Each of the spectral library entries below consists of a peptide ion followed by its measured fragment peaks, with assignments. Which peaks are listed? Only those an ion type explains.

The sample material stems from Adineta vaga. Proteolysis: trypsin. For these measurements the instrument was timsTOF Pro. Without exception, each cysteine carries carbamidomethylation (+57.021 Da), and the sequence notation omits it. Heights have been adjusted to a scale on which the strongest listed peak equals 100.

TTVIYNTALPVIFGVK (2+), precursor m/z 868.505
284.160	28	b3-H2O
302.172	22	b3
415.257	41	b4
450.273	17	y4
550.325	12	a5
560.305	11	b5-H2O
563.358	14	y5
578.321	11	b5
759.477	100	y7
776.379	11	b7-NH3
793.404	12	b7
846.431	16	b8-H2O
872.562	47	y8
943.597	53	y9
1044.649	49	y10
1140.667	13	y11-H2O
1158.689	61	y11
1321.749	53	y12
1416.817	15	y13-H2O
ID confidence: 0.99

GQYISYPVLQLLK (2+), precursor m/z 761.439
310.212	4	int(PVL)
332.122	9	b3-NH3
349.151	32	b3
364.187	6	int(YIS)
373.279	4	y3
438.271	4	int(PVLQ)
484.320	4	y4-NH3
501.341	14	y4
551.353	7	int(PVLQL)
614.420	12	y5
664.440	10	int(PVLQLL)
713.492	5	y6
810.545	91	y7
973.610	31	y8
1060.643	100	y9
1173.727	40	y10
1318.774	7	y11-H2O
1336.781	6	y11
1521.871	5	precursor
ID confidence: 0.99

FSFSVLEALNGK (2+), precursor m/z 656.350
207.113	4	a2
235.108	8	b2
301.151	4	y3-NH3
304.129	6	int(SFS-H2O)
314.171	4	int(LEA)
318.179	11	y3
322.141	4	int(SFS)
364.166	12	b3-H2O
382.178	3	b3
414.235	4	y4-NH3
431.261	13	y4
451.198	18	b4-H2O
469.209	7	b4
502.299	24	y5
550.267	9	b5-H2O
613.334	3	y6-H2O
614.321	5	y6-NH3
631.342	51	y6
663.351	4	b6-H2O
681.364	4	b6
744.426	100	y7
843.494	42	y8
913.497	6	y9-NH3
930.526	58	y9
1060.574	4	y10-NH3
1077.596	28	y10
1164.628	14	y11
ID confidence: 0.99

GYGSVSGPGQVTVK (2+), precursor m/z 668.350
347.230	7	y3
365.147	6	b4
446.202	10	b5-H2O
446.297	4	y4
533.237	5	b6-H2O
590.264	5	b7-H2O
631.377	4	y6
728.431	33	y7
785.454	51	y8
854.477	5	y9-H2O
872.484	100	y9
971.555	20	y10
1058.590	7	y11
1115.610	18	y12
ID confidence: 0.99

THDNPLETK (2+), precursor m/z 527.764
248.159	12	y2
359.193	27	y3-H2O
367.136	12	int(HDN)
377.199	33	y3
468.187	54	b4
565.237	32	b5
587.341	28	y5
678.321	22	b6
701.382	37	y6
807.365	28	b7
816.411	100	y7
953.474	84	y8
ID confidence: 0.99